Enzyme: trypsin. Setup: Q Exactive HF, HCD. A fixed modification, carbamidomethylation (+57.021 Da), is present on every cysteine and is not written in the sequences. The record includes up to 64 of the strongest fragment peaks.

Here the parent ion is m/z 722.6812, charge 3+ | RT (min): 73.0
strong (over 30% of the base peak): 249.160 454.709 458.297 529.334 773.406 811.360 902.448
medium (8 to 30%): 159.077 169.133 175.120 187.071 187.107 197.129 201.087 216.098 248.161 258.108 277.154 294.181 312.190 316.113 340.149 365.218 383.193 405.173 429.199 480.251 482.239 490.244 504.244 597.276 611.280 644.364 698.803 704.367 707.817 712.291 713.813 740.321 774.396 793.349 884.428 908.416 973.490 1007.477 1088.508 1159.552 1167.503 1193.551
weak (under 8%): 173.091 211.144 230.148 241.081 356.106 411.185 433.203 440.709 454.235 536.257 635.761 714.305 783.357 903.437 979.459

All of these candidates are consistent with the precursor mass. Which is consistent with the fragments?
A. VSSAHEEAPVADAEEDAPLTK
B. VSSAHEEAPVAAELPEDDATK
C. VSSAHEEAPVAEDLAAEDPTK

A, that is, VSSAHEEAPVADAEEDAPLTK.

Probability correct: 0.99
Labelled peaks: b8 (811.36); y4 (458.30); b9^2+ (454.71); y7 (773.41); y5 (529.33); y8 (902.45); y2 (248.16); y6 (644.36); internal PVAD (383.19); b10 (1007.48); y10 (1088.51); internal AD (187.07); internal PLT-H2O (294.18); b7 (740.32); internal PV-CO (169.13); y9 (973.49); internal PV (197.13); y11 (1159.55); internal EA (201.09); internal SA (159.08); b12^2+ (597.28); b10^2+ (504.24); internal PLT (312.19); b6 (611.28); b8-H2O (793.35); b9 (908.42); b12 (1193.55); b5 (482.24); internal ADA (258.11); internal DAE (316.11); b2 (187.11); y8-H2O (884.43); internal PL (211.14); internal EA-CO (173.09); y2-H2O (230.15)